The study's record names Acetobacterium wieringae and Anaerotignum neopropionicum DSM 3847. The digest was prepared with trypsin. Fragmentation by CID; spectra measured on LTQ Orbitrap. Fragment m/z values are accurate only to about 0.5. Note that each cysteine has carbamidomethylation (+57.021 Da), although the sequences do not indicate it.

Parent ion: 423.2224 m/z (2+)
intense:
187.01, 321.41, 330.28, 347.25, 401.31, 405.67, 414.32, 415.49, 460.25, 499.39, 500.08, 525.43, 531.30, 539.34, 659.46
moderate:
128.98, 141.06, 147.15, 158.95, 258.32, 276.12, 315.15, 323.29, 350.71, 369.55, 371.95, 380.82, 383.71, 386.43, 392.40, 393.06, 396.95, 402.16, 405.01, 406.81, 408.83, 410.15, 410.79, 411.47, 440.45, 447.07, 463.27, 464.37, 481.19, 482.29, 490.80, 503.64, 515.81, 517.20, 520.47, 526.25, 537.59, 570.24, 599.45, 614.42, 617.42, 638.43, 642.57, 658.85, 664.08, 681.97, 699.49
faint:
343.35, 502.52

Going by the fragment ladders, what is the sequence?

At charge 2+, a precursor m/z of 423.2224 gives a neutral mass of 844.430 Da.

y ladder (C-terminus first), start = water + proton (19.018):
y1 147.15: +128.13 = K/Q
y2 276.12: +128.97 = E
y3 347.25: +71.13 = A
y4 460.25: +113.00 = L/I
y5 531.30: +71.05 = A
y6 659.46: +128.16 = K/Q
Delta (MH+ - last y): 185.98 = tentatively W, or A + D, or E + G, or S + V, order unknown

b ions in order from the N-terminus, measured from a proton (1.007):
b 187.01: +186.00 = tentatively W, or A + D, or E + G, or S + V, order unknown
b 315.15: +128.14 = K/Q
b 499.39: +184.24 = tentatively A + L/I, or P + S, order unknown
b 570.24: +70.85 = A
b 699.49: +129.25 = E
From the last b ion to the whole peptide (MH+, less water): 127.94 = K/Q

The steps fix [186.00](K/Q)ALAE(K/Q), where a mass stands for residues that they leave open. L = Leu or Ile.

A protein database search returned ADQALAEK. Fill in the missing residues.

AD weighs 186.064, for the gap of 186.00.
The whole peptide comes to 844.429 Da, against 844.430 measured.

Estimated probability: 99%
Peak labels: y1 at 147.15, b2 at 187.01, y2 at 276.12, b3 at 315.15, y6(2+) at 330.28, y3 at 347.25, parent-18(2+) at 414.32, y4 at 460.25, b5-18 at 481.19, b5-17 at 482.29, b5 at 499.39, y5 at 531.30, b6 at 570.24, y6 at 659.46, b7 at 699.49